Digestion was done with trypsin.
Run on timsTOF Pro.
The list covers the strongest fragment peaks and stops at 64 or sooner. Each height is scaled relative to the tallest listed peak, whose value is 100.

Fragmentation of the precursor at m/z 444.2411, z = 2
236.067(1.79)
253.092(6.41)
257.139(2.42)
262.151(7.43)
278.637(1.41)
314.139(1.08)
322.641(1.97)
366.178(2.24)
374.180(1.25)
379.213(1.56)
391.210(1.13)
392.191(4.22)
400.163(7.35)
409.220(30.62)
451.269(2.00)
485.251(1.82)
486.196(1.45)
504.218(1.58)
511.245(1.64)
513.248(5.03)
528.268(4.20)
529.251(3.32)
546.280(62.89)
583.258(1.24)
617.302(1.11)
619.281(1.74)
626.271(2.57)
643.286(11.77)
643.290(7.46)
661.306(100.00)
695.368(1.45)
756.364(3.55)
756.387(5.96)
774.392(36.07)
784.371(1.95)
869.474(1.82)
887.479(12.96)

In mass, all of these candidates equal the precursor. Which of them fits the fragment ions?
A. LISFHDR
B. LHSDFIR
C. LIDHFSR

C, peptide LIDHFSR. For the b and y ions, the match counts are 2 for A, 1 for B and 5 for C.

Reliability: 99%
Peak annotations:
* 262.151 = y2
* 409.220 = y3
* 546.280 = y4
* 661.306 = y5
* 774.392 = y6
* 391.210 = y3-18
* 392.191 = y3-17
* 528.268 = y4-18
* 529.251 = y4-17
* 643.290 = y5-18
* 322.641 = y5-17^2
* 756.387 = y6-18
* 887.479 = parent
* 253.092 = int. DH
* 366.178 = int. IDH
* 400.163 = int. DHF
* 513.248 = int. IDHF